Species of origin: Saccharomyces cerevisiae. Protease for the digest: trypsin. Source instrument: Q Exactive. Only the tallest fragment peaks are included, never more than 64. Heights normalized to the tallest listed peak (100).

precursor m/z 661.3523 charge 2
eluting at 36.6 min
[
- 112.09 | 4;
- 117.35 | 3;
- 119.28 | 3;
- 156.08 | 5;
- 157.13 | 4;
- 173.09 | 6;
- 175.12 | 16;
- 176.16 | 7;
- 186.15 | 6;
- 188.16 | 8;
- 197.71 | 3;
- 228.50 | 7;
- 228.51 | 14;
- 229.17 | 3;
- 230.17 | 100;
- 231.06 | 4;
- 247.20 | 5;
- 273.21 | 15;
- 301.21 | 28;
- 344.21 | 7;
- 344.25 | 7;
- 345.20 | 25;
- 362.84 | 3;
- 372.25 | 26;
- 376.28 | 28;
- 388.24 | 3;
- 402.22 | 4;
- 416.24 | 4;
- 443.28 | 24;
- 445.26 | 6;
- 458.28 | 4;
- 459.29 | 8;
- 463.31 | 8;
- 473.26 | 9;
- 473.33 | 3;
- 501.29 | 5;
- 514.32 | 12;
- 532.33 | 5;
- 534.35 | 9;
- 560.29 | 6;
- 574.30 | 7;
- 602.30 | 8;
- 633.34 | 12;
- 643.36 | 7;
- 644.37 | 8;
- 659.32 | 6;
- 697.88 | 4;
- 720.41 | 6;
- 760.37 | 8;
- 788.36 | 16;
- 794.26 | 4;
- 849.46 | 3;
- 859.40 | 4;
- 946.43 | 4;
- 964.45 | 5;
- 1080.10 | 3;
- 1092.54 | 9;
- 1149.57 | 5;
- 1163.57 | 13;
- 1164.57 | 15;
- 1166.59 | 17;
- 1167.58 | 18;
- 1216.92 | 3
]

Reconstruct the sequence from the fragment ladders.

For the precursor at m/z 661.3523 in charge state 2+, the neutral mass is 1320.690 Da.

The y series is read from the C-terminus and starts from water plus a proton (19.018):
y1 376.28: +357.26 = K(+229.16)
y2 463.31: +87.03 = S
y3 534.35: +71.04 = A
y(n) 720.41: +186.06 = a gap that fits W, or A + D, or E + G (order open)
y(n) 849.46: +129.05 = E
Subtracting the last y ion from MH+: 472.24 = a gap that fits D + Q, or E + N, after taking off the terminal +229.16 (order open)

For the b series, read from the N-terminus and start from a proton (1.007):
b1 345.20: +344.19 = D with the terminal +229.16
b2 473.26: +128.06 = Q
b3 602.30: +129.04 = E
b4 659.32: +57.02 = G
b5 788.36: +129.04 = E
b6 859.40: +71.04 = A
b7 946.43: +87.03 = S
From the end of the b ladder to the whole peptide (MH+, less water): 357.26 = K(+229.16)

The matching sequence is [TMT6plex]-DQEGEASK[TMT6plex], which has a calculated mass of 1320.693 Da.

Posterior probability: 99%
Peak identities:
- 376.28: y1
- 463.31: y2
- 534.35: y3
- 720.41: y5
- 849.46: y6
- 345.20: b1
- 473.26: b2
- 602.30: b3
- 659.32: b4
- 788.36: b5
- 859.40: b6
- 946.43: b7
- 445.26: a2
- 574.30: a3
- 760.37: a5
- 230.17: intact tag